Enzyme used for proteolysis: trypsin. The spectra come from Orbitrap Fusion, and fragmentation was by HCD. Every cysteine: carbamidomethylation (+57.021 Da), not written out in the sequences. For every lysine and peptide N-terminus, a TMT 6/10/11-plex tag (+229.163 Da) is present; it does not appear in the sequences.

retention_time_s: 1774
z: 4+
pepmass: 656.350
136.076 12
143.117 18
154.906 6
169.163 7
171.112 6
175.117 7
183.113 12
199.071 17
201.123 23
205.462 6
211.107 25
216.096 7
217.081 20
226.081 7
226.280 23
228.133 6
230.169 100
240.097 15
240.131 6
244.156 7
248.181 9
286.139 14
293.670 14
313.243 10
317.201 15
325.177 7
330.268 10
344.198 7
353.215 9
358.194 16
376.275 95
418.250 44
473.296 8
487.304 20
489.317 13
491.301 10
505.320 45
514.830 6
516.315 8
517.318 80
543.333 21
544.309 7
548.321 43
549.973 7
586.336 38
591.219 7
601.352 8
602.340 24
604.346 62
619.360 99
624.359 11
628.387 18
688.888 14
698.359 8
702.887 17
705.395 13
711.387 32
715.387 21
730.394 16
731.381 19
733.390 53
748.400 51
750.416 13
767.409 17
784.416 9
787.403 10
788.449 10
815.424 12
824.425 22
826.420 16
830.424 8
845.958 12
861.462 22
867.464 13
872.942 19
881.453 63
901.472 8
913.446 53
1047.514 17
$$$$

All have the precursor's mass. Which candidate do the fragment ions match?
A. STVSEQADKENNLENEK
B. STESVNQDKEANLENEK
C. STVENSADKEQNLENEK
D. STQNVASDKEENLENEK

Option A, STVSEQADKENNLENEK.

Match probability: 0.99
Annotation:
y1 376.28
y2 505.32
y3 619.36
y4 748.40
y9++ 788.45
y10++ 845.96
b1 317.20
b2 418.25
b3 517.32
b4 604.35
b5 733.39
b6 861.46
b8 1047.51
b9++ 702.89
b10++ 767.41
b11++ 824.43
b12++ 881.45
y2-H2O 487.30
y2-H2O++ 244.16
y3-H2O 601.35
y3-NH3 602.34
y4-H2O 730.39
y4-NH3 731.38
b4-H2O 586.34
b5-H2O 715.39
b11-H2O++ 815.42
b12-NH3++ 872.94
a3 489.32
a5 705.40
int. TV-H2O 183.11
int. SE-H2O 199.07
int. TV 201.12
int. SE 217.08
int. NL 228.13
whole tag 230.17